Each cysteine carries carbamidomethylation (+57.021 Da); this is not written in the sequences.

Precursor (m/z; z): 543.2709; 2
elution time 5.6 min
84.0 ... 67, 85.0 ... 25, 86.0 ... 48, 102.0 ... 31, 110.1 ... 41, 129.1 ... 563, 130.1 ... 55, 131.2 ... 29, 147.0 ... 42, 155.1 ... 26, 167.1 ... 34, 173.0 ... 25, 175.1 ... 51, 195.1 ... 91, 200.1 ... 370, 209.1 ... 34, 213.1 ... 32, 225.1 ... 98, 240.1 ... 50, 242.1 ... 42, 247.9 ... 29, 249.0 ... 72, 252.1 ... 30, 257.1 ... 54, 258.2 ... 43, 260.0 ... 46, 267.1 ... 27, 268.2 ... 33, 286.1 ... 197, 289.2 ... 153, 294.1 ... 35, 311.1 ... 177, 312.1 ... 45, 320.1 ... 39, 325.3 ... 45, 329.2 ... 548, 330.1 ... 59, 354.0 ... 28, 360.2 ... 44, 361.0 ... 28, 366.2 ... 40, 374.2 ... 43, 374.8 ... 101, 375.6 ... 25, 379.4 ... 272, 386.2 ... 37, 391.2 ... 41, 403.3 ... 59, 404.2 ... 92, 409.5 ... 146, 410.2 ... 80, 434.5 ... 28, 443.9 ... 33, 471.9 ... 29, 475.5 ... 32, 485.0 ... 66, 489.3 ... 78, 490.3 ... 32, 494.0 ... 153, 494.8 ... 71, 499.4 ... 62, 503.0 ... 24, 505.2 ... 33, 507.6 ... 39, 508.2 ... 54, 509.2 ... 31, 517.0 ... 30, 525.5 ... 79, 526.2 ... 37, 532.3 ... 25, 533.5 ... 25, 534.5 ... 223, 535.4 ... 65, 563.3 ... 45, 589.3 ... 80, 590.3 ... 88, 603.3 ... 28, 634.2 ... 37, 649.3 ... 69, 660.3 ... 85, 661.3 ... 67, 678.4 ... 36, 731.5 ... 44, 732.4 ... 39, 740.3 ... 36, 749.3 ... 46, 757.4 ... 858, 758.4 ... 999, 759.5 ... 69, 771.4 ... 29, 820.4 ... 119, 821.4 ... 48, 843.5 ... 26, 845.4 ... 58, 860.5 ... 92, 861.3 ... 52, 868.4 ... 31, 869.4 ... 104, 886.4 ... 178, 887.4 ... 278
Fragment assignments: {"175.1": "y1 +R", "289.2": "y3 +GG", "532.3": "y5 +EN", "589.3": "y6 +G", "660.3": "y7 +A", "757.4": "y8 +P", "379.4": "y8^2+", "886.4": "y9 +E", "200.1": "b2 +AK", "329.2": "b3 +E", "386.2": "y4-17", "286.1": "y6-18^2+", "740.3": "y8-17", "868.4": "y9-18", "869.4": "y9-17", "311.1": "b3-18", "534.5": "precursor-18^2+"}
Best candidate: AKEPAGENGGR - 99%
Mods: none
Calculated mass: 1084.5261 Da
Matched intensity: 37%
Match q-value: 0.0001
From protein: NADPH--cytochrome P450 reductase (POR, P16435)
Position in protein: 496-506
Precursor neutral mass: 1084.527 Da
Stretches of unproven order: A1-K2, E7-N8

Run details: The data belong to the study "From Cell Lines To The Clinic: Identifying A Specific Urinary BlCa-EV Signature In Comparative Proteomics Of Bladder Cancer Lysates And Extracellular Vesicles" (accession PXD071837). Sampled organism(s): Homo sapiens. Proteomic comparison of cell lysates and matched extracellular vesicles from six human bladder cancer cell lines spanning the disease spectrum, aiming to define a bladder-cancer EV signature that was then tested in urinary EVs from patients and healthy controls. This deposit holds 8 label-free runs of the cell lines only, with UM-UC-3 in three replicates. Digestion of the proteins employed trypsin. Instrument and fragmentation method: Orbitrap Eclipse, HCD. Fragment masses are of low resolution, good to about 0.5 m/z.